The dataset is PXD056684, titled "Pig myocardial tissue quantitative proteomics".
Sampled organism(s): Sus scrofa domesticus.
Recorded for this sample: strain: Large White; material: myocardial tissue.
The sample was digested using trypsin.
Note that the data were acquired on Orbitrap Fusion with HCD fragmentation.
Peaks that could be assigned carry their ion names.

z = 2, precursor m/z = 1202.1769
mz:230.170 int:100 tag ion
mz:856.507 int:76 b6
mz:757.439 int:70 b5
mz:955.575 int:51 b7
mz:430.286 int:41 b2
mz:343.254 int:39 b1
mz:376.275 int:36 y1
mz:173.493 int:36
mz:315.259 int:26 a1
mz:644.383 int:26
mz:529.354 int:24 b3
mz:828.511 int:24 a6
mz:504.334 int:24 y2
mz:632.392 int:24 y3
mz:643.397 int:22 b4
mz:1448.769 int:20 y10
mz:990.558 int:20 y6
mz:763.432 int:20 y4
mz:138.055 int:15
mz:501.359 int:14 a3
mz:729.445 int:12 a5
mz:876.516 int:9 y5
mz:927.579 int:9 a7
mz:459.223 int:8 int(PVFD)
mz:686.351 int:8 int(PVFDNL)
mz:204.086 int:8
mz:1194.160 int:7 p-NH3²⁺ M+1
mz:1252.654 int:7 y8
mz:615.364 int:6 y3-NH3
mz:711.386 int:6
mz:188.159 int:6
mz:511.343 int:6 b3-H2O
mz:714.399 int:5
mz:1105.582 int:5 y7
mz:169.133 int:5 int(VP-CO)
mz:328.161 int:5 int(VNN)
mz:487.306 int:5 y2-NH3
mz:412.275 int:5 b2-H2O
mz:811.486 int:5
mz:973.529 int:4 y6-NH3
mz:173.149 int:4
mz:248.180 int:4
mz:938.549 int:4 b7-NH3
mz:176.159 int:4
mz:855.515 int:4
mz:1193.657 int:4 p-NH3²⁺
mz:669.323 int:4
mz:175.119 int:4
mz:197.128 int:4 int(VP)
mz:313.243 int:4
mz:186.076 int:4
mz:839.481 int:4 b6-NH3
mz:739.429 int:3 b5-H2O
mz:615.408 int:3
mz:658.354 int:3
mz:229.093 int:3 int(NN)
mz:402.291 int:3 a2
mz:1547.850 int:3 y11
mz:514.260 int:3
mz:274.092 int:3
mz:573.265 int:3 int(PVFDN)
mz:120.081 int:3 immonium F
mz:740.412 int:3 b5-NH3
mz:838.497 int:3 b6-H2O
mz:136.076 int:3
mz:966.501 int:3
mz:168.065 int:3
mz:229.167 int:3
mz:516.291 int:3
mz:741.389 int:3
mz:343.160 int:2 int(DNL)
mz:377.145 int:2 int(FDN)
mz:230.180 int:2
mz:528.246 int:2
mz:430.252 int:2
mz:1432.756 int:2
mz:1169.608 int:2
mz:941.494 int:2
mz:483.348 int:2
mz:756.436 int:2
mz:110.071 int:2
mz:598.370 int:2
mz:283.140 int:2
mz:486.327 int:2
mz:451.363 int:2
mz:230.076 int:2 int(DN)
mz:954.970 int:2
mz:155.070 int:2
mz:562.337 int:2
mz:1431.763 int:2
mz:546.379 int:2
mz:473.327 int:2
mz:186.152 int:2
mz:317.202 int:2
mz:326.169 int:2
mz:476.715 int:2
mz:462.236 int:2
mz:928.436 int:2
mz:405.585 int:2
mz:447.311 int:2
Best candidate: [TMT6plex]-ISVNNVVPVFDNLMQQK[TMT6plex] (99%)
Mods: a TMT 6/10/11-plex tag on the N-terminus and a TMT 6/10/11-plex tag on K17
Calculated monoisotopic mass: 2402.3397 Da
Error: -0.2 ppm
Share of listed intensity explained: 78%